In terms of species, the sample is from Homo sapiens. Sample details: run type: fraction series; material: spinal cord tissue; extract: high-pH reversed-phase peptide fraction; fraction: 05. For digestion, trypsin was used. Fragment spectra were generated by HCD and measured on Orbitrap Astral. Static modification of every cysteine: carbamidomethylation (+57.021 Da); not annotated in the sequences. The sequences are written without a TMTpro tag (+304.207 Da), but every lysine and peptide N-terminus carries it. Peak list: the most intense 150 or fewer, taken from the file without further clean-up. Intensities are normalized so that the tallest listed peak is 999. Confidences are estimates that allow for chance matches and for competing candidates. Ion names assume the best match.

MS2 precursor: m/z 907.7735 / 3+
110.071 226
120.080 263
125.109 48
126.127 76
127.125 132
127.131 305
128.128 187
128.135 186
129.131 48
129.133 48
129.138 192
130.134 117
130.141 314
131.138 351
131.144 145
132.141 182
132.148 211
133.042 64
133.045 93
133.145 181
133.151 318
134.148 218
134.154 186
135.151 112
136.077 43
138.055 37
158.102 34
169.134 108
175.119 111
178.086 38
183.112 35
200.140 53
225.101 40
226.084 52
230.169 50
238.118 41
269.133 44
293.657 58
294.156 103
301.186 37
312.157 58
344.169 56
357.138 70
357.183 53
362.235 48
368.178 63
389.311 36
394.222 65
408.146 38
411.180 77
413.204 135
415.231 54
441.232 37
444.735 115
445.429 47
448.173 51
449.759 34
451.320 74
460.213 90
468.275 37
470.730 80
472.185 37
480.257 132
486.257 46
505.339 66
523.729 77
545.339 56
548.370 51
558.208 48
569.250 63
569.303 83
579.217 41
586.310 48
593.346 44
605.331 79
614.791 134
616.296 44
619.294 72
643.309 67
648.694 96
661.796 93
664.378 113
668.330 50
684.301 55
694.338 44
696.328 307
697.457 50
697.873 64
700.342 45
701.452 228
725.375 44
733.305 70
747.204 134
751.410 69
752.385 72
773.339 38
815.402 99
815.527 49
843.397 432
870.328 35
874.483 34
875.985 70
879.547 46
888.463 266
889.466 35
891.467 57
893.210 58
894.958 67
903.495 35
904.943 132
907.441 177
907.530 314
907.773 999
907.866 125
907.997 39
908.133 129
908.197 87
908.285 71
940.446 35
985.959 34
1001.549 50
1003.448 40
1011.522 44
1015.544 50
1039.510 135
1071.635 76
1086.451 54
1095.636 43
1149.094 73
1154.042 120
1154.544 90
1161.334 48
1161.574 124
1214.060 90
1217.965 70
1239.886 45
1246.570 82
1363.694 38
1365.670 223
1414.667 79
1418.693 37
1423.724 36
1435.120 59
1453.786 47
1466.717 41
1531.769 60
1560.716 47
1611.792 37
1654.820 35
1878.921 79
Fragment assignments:
175.12 y1 +R
480.26 y4 +YAA
593.35 y5 +I
664.38 y6 +A
751.41 y7 +S
888.46 y8 +H
444.74 y8^2+
1001.55 y9 +L
1161.57 y10 +C
1365.67 y12 +GF
1466.72 y13 +T
1878.92 y17
362.24 b1 +G
696.33 b4 +SSC
843.40 b5 +F
940.45 b6 +P
1039.51 b7 +V
1560.72 b12
985.96 b15^2+ +CLH
668.33 a4
815.40 a5
1011.52 a7
907.77 precursor^3+
312.16 int(PVD)
411.18 int(CLH)
413.20 int(PVDT)
110.07 Imm-H
120.08 Imm-F
133.04 Imm-C(cam)
136.08 Imm-Y
126.13 tag reporter
127.13 tag reporter
127.13 tag reporter
128.13 tag reporter
128.14 tag reporter
129.13 tag reporter
129.13 tag reporter
129.14 tag reporter
130.13 tag reporter
130.14 tag reporter
131.14 tag reporter
131.14 tag reporter
132.14 tag reporter
132.15 tag reporter
133.15 tag reporter
133.15 tag reporter
134.15 tag reporter
134.15 tag reporter
135.15 tag reporter
889.47 y8 isotope
Leading candidate: GSSCFPVDTTGFCLHSAIYAAR (firm)
Calculated mass: 2720.3011 Da
Precursor mass error: -0.9 ppm
Intensity explained: 55%
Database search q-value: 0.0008
Protein: Beta-adducin (ADD2, P35612)
Taxon: Homo sapiens
Observed mass: 2720.299 Da
Order not fixed by the main ion series: S2-C4, D8-T9, G11-F12, Y19-A21